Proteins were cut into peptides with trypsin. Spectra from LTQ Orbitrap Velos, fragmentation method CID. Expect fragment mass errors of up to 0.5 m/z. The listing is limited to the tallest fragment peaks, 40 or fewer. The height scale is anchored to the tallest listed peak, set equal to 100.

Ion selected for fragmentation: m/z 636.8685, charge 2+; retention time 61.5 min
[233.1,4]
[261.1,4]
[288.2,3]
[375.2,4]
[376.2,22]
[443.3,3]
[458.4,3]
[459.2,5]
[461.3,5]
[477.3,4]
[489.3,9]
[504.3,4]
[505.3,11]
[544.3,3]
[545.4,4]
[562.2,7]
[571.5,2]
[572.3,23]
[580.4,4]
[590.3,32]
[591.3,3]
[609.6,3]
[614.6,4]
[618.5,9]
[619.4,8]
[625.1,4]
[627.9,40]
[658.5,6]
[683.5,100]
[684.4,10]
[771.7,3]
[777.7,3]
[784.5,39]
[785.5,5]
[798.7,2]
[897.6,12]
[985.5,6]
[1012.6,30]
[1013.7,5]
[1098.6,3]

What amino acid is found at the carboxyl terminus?
Arginine, R.

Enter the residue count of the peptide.
The peptide has 11 residues.

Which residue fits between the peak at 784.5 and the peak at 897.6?
Gap of 113.1 observed, consistent with residue mass 113.1 for leucine or isoleucine (L/I).

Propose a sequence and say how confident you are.
IFDLTPQGIIR [99%]

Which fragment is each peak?
233.1 a2, 261.1 b2, 288.2 y2, 376.2 b3, 458.4 y4, 461.3 a4, 489.3 b4, 572.3 b5-H2O, 580.4 y10++, 590.3 b5, 591.3 b5 13C, 627.9 p-H2O++, 683.5 y6, 684.4 y6 13C, 784.5 y7, 785.5 y7 13C, 897.6 y8, 985.5 b9, 1012.6 y9, 1013.7 y9 13C, 1098.6 b10

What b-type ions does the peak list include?
b2, b3, b4, b5, b9 and b10.

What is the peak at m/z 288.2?
The m/z 288.2 peak is y2, meaning the last 2 residues (IR), charge 1+.

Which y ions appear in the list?
y2, y4, y6, y7, y8, y9 and y10.